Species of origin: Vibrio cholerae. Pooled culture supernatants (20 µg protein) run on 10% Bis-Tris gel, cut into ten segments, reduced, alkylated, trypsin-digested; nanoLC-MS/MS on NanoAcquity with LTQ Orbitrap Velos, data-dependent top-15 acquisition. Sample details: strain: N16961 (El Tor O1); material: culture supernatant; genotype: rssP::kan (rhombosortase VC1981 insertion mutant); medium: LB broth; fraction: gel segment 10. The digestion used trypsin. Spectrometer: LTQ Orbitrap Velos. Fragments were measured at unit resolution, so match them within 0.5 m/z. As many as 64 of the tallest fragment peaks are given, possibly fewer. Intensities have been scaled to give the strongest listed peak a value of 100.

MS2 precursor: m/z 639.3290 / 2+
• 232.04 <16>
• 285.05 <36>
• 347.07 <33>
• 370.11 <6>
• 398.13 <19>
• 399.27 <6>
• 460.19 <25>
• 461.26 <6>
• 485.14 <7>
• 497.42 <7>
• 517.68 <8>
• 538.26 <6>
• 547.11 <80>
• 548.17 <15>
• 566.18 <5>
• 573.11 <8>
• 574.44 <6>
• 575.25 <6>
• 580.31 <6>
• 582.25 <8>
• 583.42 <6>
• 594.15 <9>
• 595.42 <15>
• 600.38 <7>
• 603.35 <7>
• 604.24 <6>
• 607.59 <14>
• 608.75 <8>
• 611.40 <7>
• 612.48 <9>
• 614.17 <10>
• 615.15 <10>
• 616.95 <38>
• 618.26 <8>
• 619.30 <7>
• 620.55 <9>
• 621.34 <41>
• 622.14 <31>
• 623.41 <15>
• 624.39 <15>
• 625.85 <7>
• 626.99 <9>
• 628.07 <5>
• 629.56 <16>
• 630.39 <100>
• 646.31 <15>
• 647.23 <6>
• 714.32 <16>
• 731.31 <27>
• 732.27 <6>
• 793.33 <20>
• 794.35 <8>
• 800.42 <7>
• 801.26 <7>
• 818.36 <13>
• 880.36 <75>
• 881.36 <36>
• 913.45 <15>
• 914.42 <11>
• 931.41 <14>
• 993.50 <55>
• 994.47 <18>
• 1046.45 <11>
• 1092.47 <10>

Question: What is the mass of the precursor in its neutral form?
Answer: 1276.643 Da. Working: subtract the proton mass 1.00728 from the m/z, then multiply by 2.

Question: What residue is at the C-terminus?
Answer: Arginine, i.e. R.

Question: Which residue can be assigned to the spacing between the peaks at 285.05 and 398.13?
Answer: They sit 113.08 apart, and that matches leucine or isoleucine (L/I) (residue mass 113.08).

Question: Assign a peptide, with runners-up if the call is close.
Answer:
* ANVLSM(ox)VSIDGR (confidence 99%)

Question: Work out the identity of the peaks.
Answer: 232.04 y2, 285.05 b3, 347.07 y3, 370.11 a4, 398.13 b4, 399.27 b4 iso1, 460.19 y4, 461.26 y4 iso1, 485.14 b5, 497.42 y9++, 547.11 y5, 548.17 y5 iso1, 614.17 b6-H2O, 615.15 b6-NH3, 630.39 precursor-H2O++, 646.31 y6, 647.23 y6 iso1, 714.32 b7-NH3, 731.31 b7, 732.27 b7 iso1, 793.33 y7, 794.35 y7 iso1, 800.42 b8-H2O, 801.26 b8-NH3, 818.36 b8, 880.36 y8, 881.36 y8 iso1, 913.45 b9-H2O, 931.41 b9, 993.50 y9, 994.47 y9 iso1, 1046.45 b10, 1092.47 y10

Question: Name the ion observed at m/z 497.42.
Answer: m/z: 497.42 | Ion: y9++ | Description: the last 9 residues (LSMVSIDGR), charge 2+

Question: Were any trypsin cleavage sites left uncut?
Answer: None were missed.